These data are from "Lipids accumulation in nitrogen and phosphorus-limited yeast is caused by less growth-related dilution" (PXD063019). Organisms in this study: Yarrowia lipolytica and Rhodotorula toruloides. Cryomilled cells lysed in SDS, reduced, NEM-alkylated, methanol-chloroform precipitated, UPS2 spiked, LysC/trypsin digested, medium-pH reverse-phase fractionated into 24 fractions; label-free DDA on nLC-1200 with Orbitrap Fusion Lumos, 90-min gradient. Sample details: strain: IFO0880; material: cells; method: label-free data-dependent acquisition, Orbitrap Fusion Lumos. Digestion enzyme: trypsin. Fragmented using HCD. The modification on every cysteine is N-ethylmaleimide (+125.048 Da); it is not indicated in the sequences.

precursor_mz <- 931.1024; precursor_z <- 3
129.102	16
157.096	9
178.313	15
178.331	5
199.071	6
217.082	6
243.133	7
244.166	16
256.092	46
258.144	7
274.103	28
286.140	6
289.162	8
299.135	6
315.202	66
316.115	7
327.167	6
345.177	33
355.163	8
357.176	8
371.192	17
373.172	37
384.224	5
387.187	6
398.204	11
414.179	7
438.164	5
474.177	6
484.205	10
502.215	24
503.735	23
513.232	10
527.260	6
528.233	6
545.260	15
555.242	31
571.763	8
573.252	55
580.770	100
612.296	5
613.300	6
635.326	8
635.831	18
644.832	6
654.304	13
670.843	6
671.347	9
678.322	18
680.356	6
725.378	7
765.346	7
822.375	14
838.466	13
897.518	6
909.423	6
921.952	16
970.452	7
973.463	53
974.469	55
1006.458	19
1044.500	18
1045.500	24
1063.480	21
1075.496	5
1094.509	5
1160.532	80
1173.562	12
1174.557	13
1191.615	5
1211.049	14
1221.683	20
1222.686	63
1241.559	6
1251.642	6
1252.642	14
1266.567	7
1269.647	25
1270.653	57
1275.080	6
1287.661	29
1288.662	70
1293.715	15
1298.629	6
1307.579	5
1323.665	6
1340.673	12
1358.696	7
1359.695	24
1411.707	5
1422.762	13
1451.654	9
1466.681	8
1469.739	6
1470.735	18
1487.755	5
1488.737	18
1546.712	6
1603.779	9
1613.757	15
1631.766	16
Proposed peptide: IEQVGDSLDHFVGSFPGPSGSPYEGGR (high)
Modifications: none
Elemental formula: C123H179N33O42
Theoretical neutral mass: 2790.2885 Da
Mass error: -1.1 ppm
Matched intensity: 29%
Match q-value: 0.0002
Matched peaks: 289.162 y3 +GGR, 678.322 y6 +PYE, 765.346 y7 +S, 822.375 y8 +G, 1006.458 y10 +PS, 503.735 y10^2+, 1063.480 y11 +G, 1160.532 y12 +P, 580.770 y12^2+, 654.304 y13^2+ +F, 1451.654 y15 +GS, 1075.496 y21^2+, 1211.049 y24^2+ +VGD, 1275.080 y25^2+ +Q, 243.133 b2 +IE, 371.192 b3 +Q, 1094.509 b10, 1631.766 b15, 571.763 y12-H2O^2+, 1266.567 y25-NH3^2+, 612.296 b11-H2O^2+, 1466.681 b14-H2O, 1613.757 b15-H2O, 1603.779 a15, 299.135 internal GPSG, 357.176 internal EQV, 373.172 internal GDSL